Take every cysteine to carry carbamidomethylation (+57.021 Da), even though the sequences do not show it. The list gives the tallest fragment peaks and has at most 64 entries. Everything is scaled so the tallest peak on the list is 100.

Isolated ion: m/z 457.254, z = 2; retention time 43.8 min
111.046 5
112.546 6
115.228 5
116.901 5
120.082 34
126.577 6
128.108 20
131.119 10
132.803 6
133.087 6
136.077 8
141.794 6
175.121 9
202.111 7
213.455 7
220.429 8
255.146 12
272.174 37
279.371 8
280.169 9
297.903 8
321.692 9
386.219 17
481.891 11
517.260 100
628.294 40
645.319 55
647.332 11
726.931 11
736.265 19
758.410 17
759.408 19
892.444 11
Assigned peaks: 175.12: y1 +R | 272.17: y2 +P | 386.22: y3 +N | 517.26: y4 +M | 645.32: y5 +Q | 758.41: y6 +L | 255.15: y2-NH3 | 628.29: y5-NH3 | 128.11: a1
Leading candidate: [Acetyl]-ILQMNPR, 99%
PTMs: acetylation on the N-terminus
Molecular formula: C39H68N12O11S
Order not shown by the fragments: none

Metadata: Taxonomy: Homo sapiens. The proteins had been digested by trypsin. Fragmentation type: HCD.